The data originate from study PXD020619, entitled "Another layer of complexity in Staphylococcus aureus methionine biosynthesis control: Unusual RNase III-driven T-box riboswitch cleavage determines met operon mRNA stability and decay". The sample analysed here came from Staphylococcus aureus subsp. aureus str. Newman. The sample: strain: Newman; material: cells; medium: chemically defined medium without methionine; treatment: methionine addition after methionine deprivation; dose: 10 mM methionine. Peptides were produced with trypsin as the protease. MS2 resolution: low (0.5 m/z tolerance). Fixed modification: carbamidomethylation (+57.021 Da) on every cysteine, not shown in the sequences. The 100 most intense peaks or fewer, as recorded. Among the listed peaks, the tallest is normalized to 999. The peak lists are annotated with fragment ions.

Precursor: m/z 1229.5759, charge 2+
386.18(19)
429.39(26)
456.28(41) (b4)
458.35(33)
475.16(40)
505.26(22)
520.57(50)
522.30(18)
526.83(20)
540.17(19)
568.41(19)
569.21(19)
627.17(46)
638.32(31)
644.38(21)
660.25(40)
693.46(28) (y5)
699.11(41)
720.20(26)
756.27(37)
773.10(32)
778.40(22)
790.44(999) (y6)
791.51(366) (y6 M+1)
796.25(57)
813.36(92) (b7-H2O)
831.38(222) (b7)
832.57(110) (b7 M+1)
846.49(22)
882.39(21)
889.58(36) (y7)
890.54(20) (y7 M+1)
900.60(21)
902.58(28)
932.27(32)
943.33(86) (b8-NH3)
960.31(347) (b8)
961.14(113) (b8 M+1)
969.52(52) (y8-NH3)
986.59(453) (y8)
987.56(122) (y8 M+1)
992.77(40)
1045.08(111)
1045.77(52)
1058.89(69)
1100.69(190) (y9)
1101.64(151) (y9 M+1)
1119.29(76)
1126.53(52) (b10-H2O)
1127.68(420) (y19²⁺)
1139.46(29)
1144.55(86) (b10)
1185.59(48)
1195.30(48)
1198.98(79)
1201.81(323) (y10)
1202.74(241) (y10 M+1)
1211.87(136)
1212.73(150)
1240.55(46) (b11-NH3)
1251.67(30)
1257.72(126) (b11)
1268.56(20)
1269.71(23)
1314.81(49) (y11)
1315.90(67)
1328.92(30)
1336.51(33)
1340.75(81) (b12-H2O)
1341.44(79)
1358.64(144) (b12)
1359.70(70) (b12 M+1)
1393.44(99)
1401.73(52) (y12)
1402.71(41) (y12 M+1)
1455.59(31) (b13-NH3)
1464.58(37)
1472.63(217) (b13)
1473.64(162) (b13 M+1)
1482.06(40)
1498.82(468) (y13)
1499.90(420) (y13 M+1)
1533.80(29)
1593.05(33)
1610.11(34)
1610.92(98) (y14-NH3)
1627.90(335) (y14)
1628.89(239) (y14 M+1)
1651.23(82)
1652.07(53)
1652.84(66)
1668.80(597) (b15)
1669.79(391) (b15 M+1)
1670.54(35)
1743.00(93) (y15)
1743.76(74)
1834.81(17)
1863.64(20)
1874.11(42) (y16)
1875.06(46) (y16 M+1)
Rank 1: FGHNEMDEPSITNPVPYQNIR
Confidence: 99%
Modified residues: none | Formula: C107H160N30O35S | Matched intensity: 77% | Protein match: 2-oxoglutarate dehydrogenase E1 component (odhA, A6QGW6) | Position in protein: 456-476 | Protein's organism: Staphylococcus aureus | Residues the ladder does not order: F1-G2, H3-N4, Y17-R21